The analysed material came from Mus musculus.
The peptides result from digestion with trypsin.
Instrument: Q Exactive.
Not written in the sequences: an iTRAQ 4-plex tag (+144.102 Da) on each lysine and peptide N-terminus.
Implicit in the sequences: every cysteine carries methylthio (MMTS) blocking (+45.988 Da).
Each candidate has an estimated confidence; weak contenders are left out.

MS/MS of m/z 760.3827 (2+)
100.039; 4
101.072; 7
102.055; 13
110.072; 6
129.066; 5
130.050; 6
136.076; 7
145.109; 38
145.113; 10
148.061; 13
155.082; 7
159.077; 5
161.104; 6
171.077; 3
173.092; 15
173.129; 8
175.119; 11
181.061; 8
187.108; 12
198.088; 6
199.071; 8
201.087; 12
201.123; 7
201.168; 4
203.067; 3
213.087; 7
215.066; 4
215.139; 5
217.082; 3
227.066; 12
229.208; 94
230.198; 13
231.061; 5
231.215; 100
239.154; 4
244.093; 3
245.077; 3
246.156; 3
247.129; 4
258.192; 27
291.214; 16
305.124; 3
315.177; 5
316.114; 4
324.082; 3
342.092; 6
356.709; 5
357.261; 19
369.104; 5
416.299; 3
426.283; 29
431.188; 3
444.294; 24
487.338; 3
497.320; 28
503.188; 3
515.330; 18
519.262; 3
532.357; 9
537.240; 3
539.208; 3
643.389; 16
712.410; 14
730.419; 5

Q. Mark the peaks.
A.
mz,ion
148.061,y_1+ +E
247.129,y_2+ +V
258.192,b_1+ +I
357.261,b_2+ +V
444.294,b_3+ +S
515.330,b_4+ +A
643.389,b_5+ +Q
730.419,b_6+ +S
130.050,y_1-H2O+
426.283,b_3-H2O+
497.320,b_4-H2O+
712.410,b_6-H2O+
230.198,a_1+
416.299,a_3+
487.338,a_4+
316.114,int. AED
101.072,immonium Q
102.055,immonium E
145.109,tag ion

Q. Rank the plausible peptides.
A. IVSAQSLAEDDVE (99%)